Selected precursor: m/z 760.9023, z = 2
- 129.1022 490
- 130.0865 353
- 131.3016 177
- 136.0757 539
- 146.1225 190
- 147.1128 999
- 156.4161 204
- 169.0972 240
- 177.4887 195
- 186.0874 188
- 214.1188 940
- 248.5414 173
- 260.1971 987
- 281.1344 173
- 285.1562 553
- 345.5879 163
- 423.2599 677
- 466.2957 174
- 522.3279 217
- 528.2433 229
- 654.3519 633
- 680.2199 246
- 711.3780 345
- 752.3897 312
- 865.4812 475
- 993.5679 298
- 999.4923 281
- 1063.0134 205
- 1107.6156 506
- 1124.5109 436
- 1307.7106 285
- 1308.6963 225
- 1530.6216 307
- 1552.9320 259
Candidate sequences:
1. VNAENKNTQVYLK - almost certain
Formula: C66H109N19O22
Calculated monoisotopic mass: 1519.7995 Da
Precursor error: -6.2 ppm
Bond coverage: 10 of 12
Protein: PAX3- and PAX7-binding protein 1 (PAXBP1, Q9Y5B6)
Residues: 722-734
Organism: Homo sapiens
Termini: one end was not made by the enzyme
Identified fragments:
147.11: y1
260.20: y2
423.26: y3
522.33: y4
865.48: y7
993.57: y8
1107.62: y9
1307.71: y11
654.35: y11++
711.38: y12++
214.12: b2
285.16: b3
528.24: b5
999.49: b9
129.10: y1-H2O
130.09: y1-NH3
752.39: precursor-NH3++
186.09: internal NA
136.08: imm(Y)

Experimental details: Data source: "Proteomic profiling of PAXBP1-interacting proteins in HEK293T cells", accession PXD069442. The sample derives from Homo sapiens. The digestion used trypsin. Recorded with HCD fragmentation (instrument: Orbitrap Fusion).